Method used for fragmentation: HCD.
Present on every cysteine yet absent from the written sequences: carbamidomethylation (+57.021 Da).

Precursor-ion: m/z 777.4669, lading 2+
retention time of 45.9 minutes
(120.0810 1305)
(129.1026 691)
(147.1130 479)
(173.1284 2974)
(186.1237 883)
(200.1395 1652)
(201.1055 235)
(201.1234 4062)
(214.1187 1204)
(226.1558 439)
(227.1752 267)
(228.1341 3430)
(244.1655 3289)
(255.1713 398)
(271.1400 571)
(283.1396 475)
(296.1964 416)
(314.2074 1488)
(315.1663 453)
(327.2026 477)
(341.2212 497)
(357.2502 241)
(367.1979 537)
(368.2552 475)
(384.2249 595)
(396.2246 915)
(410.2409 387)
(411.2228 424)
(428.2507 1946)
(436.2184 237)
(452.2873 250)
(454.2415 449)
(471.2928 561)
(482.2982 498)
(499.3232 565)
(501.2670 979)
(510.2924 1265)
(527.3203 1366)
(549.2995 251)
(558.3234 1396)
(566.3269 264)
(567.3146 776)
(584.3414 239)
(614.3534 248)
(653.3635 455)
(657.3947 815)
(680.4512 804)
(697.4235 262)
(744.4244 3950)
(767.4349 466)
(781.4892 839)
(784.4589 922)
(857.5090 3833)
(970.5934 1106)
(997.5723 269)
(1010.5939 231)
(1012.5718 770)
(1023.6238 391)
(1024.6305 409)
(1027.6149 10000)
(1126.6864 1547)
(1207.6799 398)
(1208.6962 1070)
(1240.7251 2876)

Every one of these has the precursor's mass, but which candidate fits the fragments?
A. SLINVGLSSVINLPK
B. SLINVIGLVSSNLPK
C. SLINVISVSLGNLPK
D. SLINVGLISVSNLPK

SLINVGLISVSNLPK, candidate D. Matching the b and y ions to the spectrum gives 16 for A, 15 for B, 11 for C and 18 for D.

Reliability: 99%
Annotated peaks: 129.10 is y1-18, 147.11 is y1, 173.13 is a2, 186.12 is int. NV-28, 200.14 is int. IN-28, 201.12 is b2, 214.12 is int. NV, 226.16 is y2-18, 227.18 is int. LI, 228.13 is int. IN, 244.17 is y2, 271.14 is int. NVG, 296.20 is b3-18, 314.21 is b3, 315.17 is int. SNL, 327.20 is int. INV, 341.22 is int. LIN, 357.25 is y3, 384.22 is int. INVG, 410.24 is b4-18, 411.22 is b4-17, 428.25 is b4, 471.29 is y4, 499.32 is a5, 510.29 is b5-17, 527.32 is b5, 558.32 is y5, 566.33 is b6-18, 567.31 is b6-17, 584.34 is b6, 657.39 is y6, 697.42 is b7, 744.42 is y7, 857.51 is y8, 970.59 is y9, 1010.59 is y10-17, 1027.61 is y10, 1126.69 is y11, 1240.73 is y12